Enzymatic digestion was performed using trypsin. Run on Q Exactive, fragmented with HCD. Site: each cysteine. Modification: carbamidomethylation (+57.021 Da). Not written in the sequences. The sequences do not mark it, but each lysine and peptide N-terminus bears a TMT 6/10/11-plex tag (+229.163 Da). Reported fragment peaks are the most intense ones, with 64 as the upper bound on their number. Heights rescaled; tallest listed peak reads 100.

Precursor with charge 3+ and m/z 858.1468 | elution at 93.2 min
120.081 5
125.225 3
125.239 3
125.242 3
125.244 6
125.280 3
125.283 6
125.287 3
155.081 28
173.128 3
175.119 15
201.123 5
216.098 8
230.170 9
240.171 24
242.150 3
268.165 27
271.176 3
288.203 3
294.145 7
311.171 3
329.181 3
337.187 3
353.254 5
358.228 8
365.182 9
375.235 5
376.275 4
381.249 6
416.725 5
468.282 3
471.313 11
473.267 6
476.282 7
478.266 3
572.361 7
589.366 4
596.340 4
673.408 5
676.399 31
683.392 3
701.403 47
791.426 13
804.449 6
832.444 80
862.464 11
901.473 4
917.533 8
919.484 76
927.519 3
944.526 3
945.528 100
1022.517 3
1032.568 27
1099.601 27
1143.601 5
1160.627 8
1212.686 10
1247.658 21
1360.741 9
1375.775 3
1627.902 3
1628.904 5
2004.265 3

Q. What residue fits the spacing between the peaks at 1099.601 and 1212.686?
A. Subtraction gives 113.085, which matches the residue mass of leucine or isoleucine (L/I) (113.084).

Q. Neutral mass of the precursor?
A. Taking the proton mass 1.00728 off the m/z and then multiplying by 3 gives 2571.419 Da.

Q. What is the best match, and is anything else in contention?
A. QLTEMLPGILSQLGADSLTSLR
How sure: 0.99

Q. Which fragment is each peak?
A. 945.528 -> b6 | 832.444 -> b5 | 919.484 -> y9 | 701.403 -> b4 | 676.399 -> y6 | 155.081 -> int PG | 1099.601 -> b8 | 268.165 -> int LPG | 1032.568 -> y10 | 1247.658 -> y12 | 175.119 -> y1 | 791.426 -> y7 | 471.313 -> b2 | 862.464 -> y8 | 1212.686 -> b9 | 1360.741 -> y13 | 230.170 -> whole tag | 358.228 -> b1 | 1160.627 -> y11 | 216.098 -> int SQ | 917.533 -> a6 | 476.282 -> y4 | 572.361 -> b3 | 804.449 -> a5 | 381.249 -> int LPGI | 375.235 -> y3 | 673.408 -> a4 | 201.123 -> int LS | 1143.601 -> y11-17 | 1628.904 -> y16 iso1 | 596.340 -> int PGILSQ | 589.366 -> y5 | 901.473 -> y9-18 | 1627.902 -> y16 | 329.181 -> int LSQ | 683.392 -> b4-18 | 288.203 -> y2 | 311.171 -> int LSQ-18 | 242.150 -> int QL | 927.519 -> b6-18 | 468.282 -> int PGILS | 271.176 -> y2-17 | 173.128 -> int LS-28

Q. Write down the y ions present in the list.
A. y1, y2, y3, y4, y5, y6, y7, y8, y9, y10, y11, y12, y13 and y16.

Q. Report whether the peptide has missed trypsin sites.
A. There are none.

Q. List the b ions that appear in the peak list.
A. b1, b2, b3, b4, b5, b6, b8 and b9.

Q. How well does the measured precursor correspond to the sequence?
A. The mass error is +1.6 ppm, as the calculated m/z is 858.1454.